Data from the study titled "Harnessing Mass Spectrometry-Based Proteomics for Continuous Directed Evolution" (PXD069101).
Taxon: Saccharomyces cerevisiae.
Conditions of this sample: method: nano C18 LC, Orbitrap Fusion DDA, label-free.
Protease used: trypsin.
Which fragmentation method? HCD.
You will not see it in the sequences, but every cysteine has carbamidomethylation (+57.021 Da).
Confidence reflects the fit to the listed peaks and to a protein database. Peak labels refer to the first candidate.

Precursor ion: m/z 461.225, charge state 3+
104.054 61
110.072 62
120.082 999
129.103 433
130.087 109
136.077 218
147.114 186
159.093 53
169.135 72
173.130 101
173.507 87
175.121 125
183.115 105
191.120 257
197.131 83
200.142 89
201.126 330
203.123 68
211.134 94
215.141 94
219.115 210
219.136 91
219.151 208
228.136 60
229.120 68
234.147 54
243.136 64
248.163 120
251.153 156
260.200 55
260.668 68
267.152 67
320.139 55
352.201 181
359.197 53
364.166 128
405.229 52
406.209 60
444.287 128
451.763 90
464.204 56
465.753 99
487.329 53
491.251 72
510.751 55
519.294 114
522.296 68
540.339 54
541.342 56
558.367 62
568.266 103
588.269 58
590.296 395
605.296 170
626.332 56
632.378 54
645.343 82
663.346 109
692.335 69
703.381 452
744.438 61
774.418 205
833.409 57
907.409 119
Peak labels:
mz,ion
147.114,y1
464.204,y4
907.409,y8
510.751,y9++
568.266,y10++
129.103,y1-H2O
130.087,y1-NH3
219.151,a2
120.082,F immonium
Peptide call: FVDLDEAKDSDK 0.90
Calculated mass: 1380.6409 Da; Explained intensity: 27%; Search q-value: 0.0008; Protein: Aspartate--tRNA ligase, cytoplasmic (DPS1, P04802); Residues: 96-107; Precursor neutral mass: 1380.653 Da